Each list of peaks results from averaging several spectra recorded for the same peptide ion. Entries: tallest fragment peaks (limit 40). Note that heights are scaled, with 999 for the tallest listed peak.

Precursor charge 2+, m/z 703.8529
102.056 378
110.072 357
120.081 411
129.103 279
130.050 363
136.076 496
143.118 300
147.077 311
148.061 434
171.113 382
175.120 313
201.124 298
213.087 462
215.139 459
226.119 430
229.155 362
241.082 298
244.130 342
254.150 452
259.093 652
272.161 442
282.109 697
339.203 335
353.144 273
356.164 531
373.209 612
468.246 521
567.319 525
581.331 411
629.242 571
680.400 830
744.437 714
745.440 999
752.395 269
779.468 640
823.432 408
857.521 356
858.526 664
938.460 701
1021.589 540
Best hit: E(pyro)MLLDAIEHPEK, 90%
Mods: cyclisation to pyroglutamate on E1 | Calculated monoisotopic mass: 1405.6912 Da | Backbone bonds with an ion: 5 of 11 | From protein: PFL-like enzyme TdcE (tdcE, P42632) | Protein positions: 718-729 | Taxon: Escherichia coli
Peaks accounted for: y8 (938.460) | y3 (373.209) | b3 (356.164) | y7 (823.432) | immonium E (102.056) | immonium H (110.072) | y1-H2O (129.103) | y6 (752.395)

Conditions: Species sampled: Escherichia coli. MS/MS fragmentation: HCD.